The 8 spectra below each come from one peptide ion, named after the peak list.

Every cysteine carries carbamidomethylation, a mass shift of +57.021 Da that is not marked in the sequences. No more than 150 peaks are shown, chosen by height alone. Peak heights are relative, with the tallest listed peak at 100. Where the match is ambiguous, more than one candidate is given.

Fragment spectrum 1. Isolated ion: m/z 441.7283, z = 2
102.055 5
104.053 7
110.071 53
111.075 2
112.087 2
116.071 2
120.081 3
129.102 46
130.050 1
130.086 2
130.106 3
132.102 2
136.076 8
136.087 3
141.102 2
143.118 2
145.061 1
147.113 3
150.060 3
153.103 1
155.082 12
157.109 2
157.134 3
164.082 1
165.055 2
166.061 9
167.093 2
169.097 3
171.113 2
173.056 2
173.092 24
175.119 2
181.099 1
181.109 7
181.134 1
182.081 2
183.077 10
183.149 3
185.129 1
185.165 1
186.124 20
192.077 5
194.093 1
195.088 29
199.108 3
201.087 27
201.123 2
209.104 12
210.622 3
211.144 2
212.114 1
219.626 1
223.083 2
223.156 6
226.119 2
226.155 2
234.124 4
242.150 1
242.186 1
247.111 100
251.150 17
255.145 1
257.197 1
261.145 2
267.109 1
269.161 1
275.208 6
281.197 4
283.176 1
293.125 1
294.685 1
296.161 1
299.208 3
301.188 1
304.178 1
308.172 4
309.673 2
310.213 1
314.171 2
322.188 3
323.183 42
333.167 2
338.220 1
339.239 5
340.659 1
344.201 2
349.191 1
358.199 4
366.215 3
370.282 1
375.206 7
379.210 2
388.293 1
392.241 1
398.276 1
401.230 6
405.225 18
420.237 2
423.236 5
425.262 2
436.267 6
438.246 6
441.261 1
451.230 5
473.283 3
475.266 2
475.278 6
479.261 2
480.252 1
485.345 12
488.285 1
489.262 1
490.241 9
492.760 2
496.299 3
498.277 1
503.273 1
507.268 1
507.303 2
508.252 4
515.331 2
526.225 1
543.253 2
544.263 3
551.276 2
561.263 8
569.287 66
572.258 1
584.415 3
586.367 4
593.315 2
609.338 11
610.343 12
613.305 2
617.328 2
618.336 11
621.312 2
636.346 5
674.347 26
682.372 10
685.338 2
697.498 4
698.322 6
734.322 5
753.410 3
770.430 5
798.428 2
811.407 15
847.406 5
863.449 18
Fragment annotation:
150.060  y1
247.111  y2
375.206  y3
569.287  y5
682.372  y6
753.410  y7
201.087  b2
314.171  b3
451.230  b4
226.119  b4++
508.252  b5
636.346  b6
183.077  b2-H2O
296.161  b3-H2O
490.241  b5-H2O
618.336  b6-H2O
309.673  b6-H2O++
358.199  b7-H2O++
102.055  a1
173.092  a2
423.236  a4
157.134  internal AL-CO
167.093  internal HG-CO
185.129  internal AL
186.124  internal GK
195.088  internal HG
223.156  internal LH-CO
226.155  internal KP
251.150  internal LH
283.176  internal GKP
308.172  internal LHG
322.188  internal ALH
323.183  internal HGK
379.210  internal ALHG
420.237  internal HGKP
436.267  internal LHGK
104.053  imm M
110.071  imm H
111.075  imm H 13C
Peptide call: EALHGKPM (prob. 99%)
Calculated mass: 881.4429 Da; Precursor error: -1.0 ppm; Cleavages seen: 7 of 7; Termini: one end was not made by the enzyme

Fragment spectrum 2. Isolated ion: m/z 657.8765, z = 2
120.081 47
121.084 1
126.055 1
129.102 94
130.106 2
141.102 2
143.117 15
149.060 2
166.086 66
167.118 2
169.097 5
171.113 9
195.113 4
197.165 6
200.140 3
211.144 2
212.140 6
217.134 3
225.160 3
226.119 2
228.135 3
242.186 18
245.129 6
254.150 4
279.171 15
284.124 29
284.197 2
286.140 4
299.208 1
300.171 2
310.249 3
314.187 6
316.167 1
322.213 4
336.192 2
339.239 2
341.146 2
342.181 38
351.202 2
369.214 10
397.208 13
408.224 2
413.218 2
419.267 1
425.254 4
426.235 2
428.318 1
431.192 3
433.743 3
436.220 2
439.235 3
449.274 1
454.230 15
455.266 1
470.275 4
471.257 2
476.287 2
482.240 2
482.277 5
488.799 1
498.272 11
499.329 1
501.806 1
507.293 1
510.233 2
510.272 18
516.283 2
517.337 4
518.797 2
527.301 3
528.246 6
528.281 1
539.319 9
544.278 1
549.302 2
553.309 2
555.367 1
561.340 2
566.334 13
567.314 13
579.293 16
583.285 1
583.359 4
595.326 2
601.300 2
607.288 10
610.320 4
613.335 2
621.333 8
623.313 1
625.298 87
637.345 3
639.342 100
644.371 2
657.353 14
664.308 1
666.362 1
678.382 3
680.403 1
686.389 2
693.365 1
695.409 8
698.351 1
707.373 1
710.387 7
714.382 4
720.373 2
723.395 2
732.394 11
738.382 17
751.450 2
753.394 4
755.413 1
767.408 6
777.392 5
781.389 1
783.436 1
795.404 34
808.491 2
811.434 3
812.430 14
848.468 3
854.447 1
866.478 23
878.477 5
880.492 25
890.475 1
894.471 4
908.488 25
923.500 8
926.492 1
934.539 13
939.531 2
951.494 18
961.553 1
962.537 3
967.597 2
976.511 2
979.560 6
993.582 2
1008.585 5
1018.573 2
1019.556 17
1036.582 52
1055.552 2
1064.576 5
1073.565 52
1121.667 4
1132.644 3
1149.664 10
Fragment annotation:
166.086  y1
279.171  y2
336.192  y3
449.274  y4
732.394  y7
976.511  y9
1073.565  y10
242.186  b2
339.239  b3
583.359  b5
751.450  b7
866.478  b8
433.743  b8++
979.560  b9
1036.582  b10
518.797  b10++
1149.664  b11
714.382  y7-H2O
1055.552  y10-H2O
225.160  b2-NH3
322.213  b3-NH3
419.267  b4-NH3
566.334  b5-NH3
848.468  b8-H2O
961.553  b9-H2O
962.537  b9-NH3
1018.573  b10-H2O
1019.556  b10-NH3
1132.644  b11-NH3
555.367  a5
1008.585  a10
1121.667  a11
284.124  internal PAD
284.197  internal IGL
286.140  internal DIG
316.167  internal FPA
342.181  internal PPF
397.208  internal PADI
413.218  internal PFPA
431.192  internal FPAD
439.235  internal PPFP
454.230  internal PADIG
470.275  internal KPPF
510.272  internal PPFPA
528.246  internal PFPAD
567.314  internal PADIGL
625.298  internal PPFPAD
120.081  imm F
121.084  imm F 13C
Peptide call: LKPPFPADIGLF (prob. 98%)
Calculated mass: 1313.7384 Da; Precursor error: +0.1 ppm; Cleavages seen: 8 of 11; Source protein: NADH dehydrogenase [ubiquinone] flavoprotein 1, mitochondrial (nuo-1, Q17880); Termini: one end was not made by the enzyme

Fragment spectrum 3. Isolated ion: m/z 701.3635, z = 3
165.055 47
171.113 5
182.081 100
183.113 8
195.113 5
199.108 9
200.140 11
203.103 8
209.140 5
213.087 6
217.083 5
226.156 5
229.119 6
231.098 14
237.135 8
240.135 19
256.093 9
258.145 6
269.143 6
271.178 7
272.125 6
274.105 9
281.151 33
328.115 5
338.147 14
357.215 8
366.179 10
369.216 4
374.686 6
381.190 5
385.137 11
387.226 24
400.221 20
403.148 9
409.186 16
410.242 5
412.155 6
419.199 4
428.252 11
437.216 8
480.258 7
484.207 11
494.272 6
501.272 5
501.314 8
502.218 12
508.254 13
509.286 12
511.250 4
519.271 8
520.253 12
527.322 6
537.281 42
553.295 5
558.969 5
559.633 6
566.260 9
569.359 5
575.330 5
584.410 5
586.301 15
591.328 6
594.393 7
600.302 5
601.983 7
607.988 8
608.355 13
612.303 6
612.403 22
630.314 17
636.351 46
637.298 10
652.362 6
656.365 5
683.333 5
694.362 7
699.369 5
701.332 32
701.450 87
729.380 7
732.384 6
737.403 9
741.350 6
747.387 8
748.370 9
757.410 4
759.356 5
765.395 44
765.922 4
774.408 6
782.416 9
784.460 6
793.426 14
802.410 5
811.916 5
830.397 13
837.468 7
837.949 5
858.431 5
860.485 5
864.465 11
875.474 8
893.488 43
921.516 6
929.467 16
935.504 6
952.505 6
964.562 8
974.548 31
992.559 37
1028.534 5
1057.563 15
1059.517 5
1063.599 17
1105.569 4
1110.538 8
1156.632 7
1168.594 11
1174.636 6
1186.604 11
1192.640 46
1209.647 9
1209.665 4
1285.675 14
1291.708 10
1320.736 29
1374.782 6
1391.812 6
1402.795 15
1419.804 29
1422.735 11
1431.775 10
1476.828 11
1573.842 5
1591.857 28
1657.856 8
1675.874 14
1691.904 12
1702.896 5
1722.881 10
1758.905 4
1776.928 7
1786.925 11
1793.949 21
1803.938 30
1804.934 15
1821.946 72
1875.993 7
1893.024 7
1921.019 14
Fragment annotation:
182.081  y1
281.151  y2
520.253  y9++
1110.538  y10
200.140  b2
271.178  b3
400.221  b4
537.281  b5
269.143  b5++
636.351  b6
765.395  b7
893.488  b8
992.559  b9
1063.599  b10
1192.640  b11
1320.736  b12
1419.804  b13
1476.828  b14
1591.857  b15
1821.946  b17
1921.019  b18
774.408  y14-H2O++
183.113  b2-NH3
519.271  b5-H2O
747.387  b7-H2O
748.370  b7-NH3
374.686  b7-NH3++
875.474  b8-H2O
974.548  b9-H2O
1174.636  b11-H2O
652.362  b12-NH3++
1573.842  b15-H2O
1675.874  b16-NH3
837.949  b16-H2O++
1803.938  b17-H2O
952.505  b18-NH3++
509.286  a5
608.355  a6
737.403  a7
964.562  a9
1391.812  a13
1793.949  a17
1893.024  a18
171.113  internal VA
203.103  internal TE-CO
209.140  internal HV-CO
213.087  internal TE-H2O
217.083  internal DT
229.119  internal VE
231.098  internal TE
237.135  internal HV
240.135  internal EK-H2O
256.093  internal GDT-H2O
258.145  internal EK
272.125  internal AAE
274.105  internal GDT
338.147  internal AEH
357.215  internal VEK
366.179  internal EHV
403.148  internal GDTE
409.186  internal AAEH
428.252  internal EKVA
437.216  internal AEHV
494.272  internal HVEK
1804.934  b17-H2O 13C
Peptide call: KAAEHVEKVAEKVGDTEVY (prob. 99%)
Calculated mass: 2101.0691 Da; Precursor error: -0.2 ppm; Cleavages seen: 16 of 18; Source protein: Probable mitochondrial import inner membrane translocase subunit tin-44 (tin-44, O02161); Termini: one end was not made by the enzyme

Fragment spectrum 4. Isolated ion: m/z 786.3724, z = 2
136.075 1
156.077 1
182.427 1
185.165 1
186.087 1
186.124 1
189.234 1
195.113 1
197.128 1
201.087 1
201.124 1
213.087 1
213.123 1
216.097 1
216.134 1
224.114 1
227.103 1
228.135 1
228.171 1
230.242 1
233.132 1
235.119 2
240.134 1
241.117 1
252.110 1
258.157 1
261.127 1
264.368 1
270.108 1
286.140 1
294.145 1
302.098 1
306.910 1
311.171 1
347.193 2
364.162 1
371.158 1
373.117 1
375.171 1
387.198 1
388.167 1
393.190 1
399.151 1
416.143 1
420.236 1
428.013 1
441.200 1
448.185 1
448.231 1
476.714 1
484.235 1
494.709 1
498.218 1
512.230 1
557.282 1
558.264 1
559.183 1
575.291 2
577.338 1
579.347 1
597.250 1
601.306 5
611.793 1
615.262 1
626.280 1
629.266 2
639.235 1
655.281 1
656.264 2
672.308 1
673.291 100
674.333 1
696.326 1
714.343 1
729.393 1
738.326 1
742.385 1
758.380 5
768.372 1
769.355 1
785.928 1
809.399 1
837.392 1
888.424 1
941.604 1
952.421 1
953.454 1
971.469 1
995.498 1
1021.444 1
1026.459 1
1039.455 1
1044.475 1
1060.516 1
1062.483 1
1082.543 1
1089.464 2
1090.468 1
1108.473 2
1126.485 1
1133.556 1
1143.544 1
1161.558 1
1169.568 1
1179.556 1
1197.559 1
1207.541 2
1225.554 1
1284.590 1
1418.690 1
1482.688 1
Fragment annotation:
347.193  y3
1060.516  y10
261.127  b2
375.171  b3
512.230  b4
738.326  b6
837.392  b7
952.421  b8
476.714  b8++
1039.455  b9
1126.485  b10
1225.554  b11
1482.688  b13
201.087  y2-H2O
1179.556  y11-H2O
197.128  b2-CH4SO
311.171  b3-CH4SO
448.231  b4-CH4SO
888.424  b8-CH4SO
1021.444  b9-H2O
1062.483  b10-CH4SO
1108.473  b10-H2O
1161.558  b11-CH4SO
1207.541  b11-H2O
1418.690  b13-CH4SO
233.132  a2
484.235  a4
809.399  a7
1197.559  a11
Peptide call: M[+15.9949]LNHPEVDSSVKEA (prob. 90%)
Calculated mass: 1570.7297 Da; Precursor error: +0.3 ppm; Cleavages seen: 10 of 13; Source protein: 26S proteasome non-ATPase regulatory subunit 6 (rpn-7, Q20585); Termini: one end was not made by the enzyme

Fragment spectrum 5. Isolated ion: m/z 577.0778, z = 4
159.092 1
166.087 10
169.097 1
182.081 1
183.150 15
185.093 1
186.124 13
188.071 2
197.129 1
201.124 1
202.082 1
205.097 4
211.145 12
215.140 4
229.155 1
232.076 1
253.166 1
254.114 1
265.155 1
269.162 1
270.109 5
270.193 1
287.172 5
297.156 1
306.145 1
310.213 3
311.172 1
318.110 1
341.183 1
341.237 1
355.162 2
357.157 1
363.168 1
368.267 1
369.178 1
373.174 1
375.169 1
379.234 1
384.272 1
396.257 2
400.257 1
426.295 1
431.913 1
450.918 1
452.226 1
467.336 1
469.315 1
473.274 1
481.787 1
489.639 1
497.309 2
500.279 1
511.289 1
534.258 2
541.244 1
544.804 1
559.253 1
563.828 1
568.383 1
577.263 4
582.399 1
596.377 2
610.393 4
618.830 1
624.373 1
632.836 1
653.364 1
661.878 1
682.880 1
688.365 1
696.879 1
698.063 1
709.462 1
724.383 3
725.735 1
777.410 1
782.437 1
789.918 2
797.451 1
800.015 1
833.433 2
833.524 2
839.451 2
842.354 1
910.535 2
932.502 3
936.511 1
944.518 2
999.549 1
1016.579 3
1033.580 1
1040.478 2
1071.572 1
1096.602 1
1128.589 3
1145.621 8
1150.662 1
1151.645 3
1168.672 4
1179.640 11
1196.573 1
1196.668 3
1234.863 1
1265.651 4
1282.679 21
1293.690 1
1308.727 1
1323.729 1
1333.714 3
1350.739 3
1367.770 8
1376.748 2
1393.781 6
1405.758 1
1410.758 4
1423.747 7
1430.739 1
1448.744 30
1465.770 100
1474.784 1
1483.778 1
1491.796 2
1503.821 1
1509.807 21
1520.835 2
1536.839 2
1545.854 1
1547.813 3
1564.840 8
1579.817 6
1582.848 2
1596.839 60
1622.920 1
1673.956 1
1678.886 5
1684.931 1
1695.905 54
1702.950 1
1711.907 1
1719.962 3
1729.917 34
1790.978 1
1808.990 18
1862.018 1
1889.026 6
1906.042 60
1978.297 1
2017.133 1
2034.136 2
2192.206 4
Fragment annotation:
205.097  y1
833.433  y8
932.502  y9
544.804  y10++
1145.621  y11
1282.679  y12
1509.807  y15
1596.839  y16
1695.905  y17
1808.990  y18
1906.042  y19
2034.136  y20
2192.206  y22
1096.602  y22++
215.140  b2
400.257  b4
497.309  b5
610.393  b6
709.462  b7
910.535  b10
1071.572  y10-NH3
1128.589  y11-NH3
1265.651  y12-NH3
632.836  y12-H2O++
1491.796  y15-H2O
1579.817  y16-NH3
789.918  y16-H2O++
1678.886  y17-NH3
839.451  y17-H2O++
1790.978  y18-H2O
1889.026  y19-NH3
944.518  y19-H2O++
197.129  b2-H2O
469.315  a5
582.399  a6
183.150  internal PI-CO
186.124  internal GK
202.082  internal SGG
211.145  internal PI
269.162  internal TGK-H2O
287.172  internal TGK
310.213  internal PIV
511.289  internal PIVSGG
159.092  imm W
Peptide call: ITGKPIVSGGIHGRVSATGRGVW (prob. 99%)
Calculated mass: 2304.2815 Da; Precursor error: +0.3 ppm; Cleavages seen: 15 of 22; Source protein: Glutamate dehydrogenase (gdh-1, Q23621); Termini: one end was not made by the enzyme

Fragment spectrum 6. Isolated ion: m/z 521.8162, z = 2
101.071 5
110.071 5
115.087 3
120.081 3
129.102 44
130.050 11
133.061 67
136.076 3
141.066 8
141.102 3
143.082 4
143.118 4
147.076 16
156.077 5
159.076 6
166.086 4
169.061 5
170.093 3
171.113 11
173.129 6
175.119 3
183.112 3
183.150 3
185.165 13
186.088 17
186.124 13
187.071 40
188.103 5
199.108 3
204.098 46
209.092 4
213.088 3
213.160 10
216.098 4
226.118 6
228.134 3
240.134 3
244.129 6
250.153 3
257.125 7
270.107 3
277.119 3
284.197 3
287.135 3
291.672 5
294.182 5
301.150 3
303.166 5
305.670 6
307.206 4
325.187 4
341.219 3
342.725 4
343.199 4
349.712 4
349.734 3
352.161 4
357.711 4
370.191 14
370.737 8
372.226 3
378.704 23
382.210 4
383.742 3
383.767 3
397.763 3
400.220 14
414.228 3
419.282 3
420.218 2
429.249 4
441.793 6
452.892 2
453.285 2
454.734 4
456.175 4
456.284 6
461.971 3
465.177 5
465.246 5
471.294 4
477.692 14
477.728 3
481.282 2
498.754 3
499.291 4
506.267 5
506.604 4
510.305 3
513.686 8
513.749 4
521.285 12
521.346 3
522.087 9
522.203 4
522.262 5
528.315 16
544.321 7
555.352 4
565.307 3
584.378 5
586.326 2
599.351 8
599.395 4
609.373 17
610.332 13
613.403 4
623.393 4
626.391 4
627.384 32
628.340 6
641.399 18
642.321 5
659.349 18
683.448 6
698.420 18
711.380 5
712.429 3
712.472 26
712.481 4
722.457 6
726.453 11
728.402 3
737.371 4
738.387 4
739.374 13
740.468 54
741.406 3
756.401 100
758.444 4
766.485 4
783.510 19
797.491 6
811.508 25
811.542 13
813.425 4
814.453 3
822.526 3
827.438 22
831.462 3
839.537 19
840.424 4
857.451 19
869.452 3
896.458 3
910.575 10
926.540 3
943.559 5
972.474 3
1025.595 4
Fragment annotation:
133.061  y1
204.098  y2
303.166  y3
758.444  y7
943.559  y9
400.220  b4
528.315  b5
627.384  b6
740.468  b7
370.737  b7++
839.537  b8
910.575  b9
186.088  y2-H2O
187.071  y2-NH3
626.391  y6-NH3
926.540  y9-NH3
382.210  b4-H2O
510.305  b5-H2O
609.373  b6-H2O
722.457  b7-H2O
129.102  a2
372.226  a4
712.472  a7
811.542  a8
284.197  internal IVA
301.150  internal GKD
343.199  internal DKV
429.249  internal GKDK
456.284  internal DKVI
471.294  internal KDKV
Peptide call: VGKDKVIVAN (prob. 99%)
Calculated mass: 1041.6182 Da; Precursor error: -0.4 ppm; Cleavages seen: 8 of 9; Source protein: Protein phosphatase ppm-1.G (ppm-1.G, P49595); Termini: one end was not made by the enzyme

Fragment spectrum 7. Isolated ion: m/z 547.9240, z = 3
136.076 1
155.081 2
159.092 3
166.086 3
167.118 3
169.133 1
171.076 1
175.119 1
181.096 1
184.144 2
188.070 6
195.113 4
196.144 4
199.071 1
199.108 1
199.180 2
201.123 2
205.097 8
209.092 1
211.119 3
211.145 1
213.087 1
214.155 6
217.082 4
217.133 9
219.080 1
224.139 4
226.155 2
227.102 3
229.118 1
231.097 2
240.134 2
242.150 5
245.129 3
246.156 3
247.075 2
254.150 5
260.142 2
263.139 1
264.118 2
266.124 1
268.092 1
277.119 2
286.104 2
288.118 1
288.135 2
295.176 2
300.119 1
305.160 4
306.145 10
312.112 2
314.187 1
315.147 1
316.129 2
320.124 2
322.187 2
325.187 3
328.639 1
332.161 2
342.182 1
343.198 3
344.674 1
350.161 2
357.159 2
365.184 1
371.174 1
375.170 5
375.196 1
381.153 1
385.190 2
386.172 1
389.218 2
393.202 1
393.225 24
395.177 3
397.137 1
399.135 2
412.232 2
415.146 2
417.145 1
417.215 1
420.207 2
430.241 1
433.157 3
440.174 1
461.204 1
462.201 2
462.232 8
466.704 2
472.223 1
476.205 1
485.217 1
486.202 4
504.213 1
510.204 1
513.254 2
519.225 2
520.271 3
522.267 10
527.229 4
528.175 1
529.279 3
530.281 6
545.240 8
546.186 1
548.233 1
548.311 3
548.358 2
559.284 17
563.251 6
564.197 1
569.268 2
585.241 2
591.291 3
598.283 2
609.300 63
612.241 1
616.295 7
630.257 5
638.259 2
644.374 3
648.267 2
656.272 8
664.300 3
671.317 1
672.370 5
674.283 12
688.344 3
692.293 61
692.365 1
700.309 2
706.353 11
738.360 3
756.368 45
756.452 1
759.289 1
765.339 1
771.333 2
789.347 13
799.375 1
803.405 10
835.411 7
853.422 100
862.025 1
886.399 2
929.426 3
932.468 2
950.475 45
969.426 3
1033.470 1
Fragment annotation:
166.086  y1
322.187  y2
393.225  y3
522.267  y4
609.300  y5
756.368  y6
853.422  y7
950.475  y8
260.142  b2
375.170  b3
462.201  b4
563.251  b5
692.293  b6
789.347  b7
395.177  b7++
886.399  b8
1033.470  b9
305.160  y2-NH3
591.291  y5-H2O
738.360  y6-H2O
835.411  y7-H2O
932.468  y8-H2O
357.159  b3-H2O
545.240  b5-H2O
674.283  b6-H2O
771.333  b7-H2O
386.172  b7-H2O++
664.300  a6
167.118  internal PP-CO
195.113  internal PP
199.071  internal SE-H2O
199.108  internal EP-CO
209.092  internal EP-H2O
213.087  internal TE-H2O
217.082  internal SE
217.133  internal PF-CO
219.080  internal MD-CO
227.102  internal EP
231.097  internal TE
245.129  internal PF
247.075  internal MD
288.118  internal SEA
332.161  internal PFS
342.182  internal PPF
433.157  internal DSTE
461.204  internal PFSE
688.344  internal PFSEAR
Peptide call: KMDSTEPPFSEARF (prob. 99%)
Calculated mass: 1640.7505 Da; Precursor error: -0.2 ppm; Cleavages seen: 12 of 13; Source protein: Elongation factor 1-alpha (eef-1A.1, P53013); Termini: one end was not made by the enzyme

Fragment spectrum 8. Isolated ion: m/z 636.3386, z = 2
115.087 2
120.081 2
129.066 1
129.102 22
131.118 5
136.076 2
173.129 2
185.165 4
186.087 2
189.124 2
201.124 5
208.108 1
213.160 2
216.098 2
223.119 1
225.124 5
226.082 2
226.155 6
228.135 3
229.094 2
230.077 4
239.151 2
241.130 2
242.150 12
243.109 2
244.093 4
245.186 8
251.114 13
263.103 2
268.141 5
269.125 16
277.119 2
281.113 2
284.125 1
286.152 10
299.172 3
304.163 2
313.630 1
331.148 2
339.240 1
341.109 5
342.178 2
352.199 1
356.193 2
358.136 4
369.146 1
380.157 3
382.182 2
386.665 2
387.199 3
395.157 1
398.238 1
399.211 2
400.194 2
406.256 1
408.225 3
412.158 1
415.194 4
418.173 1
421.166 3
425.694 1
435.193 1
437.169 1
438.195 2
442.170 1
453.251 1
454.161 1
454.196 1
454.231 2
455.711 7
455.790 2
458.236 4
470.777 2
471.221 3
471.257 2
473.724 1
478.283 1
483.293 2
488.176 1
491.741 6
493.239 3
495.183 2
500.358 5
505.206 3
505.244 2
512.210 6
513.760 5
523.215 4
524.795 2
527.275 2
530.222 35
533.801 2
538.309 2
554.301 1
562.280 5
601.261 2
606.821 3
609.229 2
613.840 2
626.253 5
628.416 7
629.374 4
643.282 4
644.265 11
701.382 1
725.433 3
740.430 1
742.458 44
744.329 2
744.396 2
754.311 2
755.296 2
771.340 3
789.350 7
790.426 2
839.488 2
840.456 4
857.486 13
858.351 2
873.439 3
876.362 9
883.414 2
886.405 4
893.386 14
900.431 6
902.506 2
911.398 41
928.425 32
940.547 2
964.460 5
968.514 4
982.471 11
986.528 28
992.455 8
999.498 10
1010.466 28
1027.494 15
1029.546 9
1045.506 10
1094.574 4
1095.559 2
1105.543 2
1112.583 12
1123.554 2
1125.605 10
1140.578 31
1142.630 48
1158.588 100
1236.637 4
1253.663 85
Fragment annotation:
245.186  y2
500.358  y4
628.416  y5
742.458  y6
857.486  y7
986.528  y8
1142.630  y9
286.152  b2
415.194  b3
530.222  b4
644.265  b5
386.665  b6++
928.425  b7
1027.494  b8
1140.578  b9
725.433  y6-NH3
840.456  y7-NH3
968.514  y8-H2O
1125.605  y9-NH3
268.141  b2-H2O
269.125  b2-NH3
512.210  b4-H2O
626.253  b5-H2O
313.630  b5-H2O++
754.311  b6-H2O
755.296  b6-NH3
911.398  b7-NH3
455.711  b7-H2O++
1010.466  b8-NH3
505.244  b8-H2O++
1123.554  b9-NH3
562.280  b9-NH3++
387.199  a3
900.431  a7
999.498  a8
1112.583  a9
185.165  internal VI-CO
213.160  internal VI
230.077  internal DN
243.109  internal NQ
358.136  internal DNQ
399.211  internal NQR
Peptide call: EREDNQRVIL (prob. 99%)
Calculated mass: 1270.6630 Da; Precursor error: -0.2 ppm; Cleavages seen: 9 of 9; Source protein: Transcription initiation factor IIF subunit alpha (gtf-2f1, Q17558); Termini: one end was not made by the enzyme

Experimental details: The material is from Caenorhabditis elegans. Digestion was done with chymotrypsin.